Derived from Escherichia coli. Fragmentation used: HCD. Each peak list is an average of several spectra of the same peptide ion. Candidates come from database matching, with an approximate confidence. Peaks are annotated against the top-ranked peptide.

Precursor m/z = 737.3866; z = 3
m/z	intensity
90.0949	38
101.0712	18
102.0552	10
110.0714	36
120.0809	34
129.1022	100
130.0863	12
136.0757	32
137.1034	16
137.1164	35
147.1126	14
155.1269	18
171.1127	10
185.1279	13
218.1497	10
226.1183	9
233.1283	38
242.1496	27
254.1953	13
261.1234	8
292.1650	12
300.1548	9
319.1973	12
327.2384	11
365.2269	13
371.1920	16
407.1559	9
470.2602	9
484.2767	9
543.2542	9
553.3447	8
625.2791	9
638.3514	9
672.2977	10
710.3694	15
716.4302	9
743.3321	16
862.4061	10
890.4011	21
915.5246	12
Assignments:
101.0712 imm(Q)
102.0552 imm(E)
129.1022 y1-H2O
130.0863 y1-NH3
136.0757 imm(Y)
147.1126 y1
218.1497 y2
233.1283 a2
261.1234 b2
319.1973 y3
407.1559 internal-N(+0.98)GAY
716.4302 y7
915.5246 y9
Possible sequences:
  PYKGSVEN(+0.98)GAYKAQGVQLTAK (90%)
Mods: deamidation on N8
Formula: C98H156N26O32
Cleavages seen: 6 of 20
From protein: Outer membrane protein A (ompA, P0A910)
Residues: 83-103
Taxon: Escherichia coli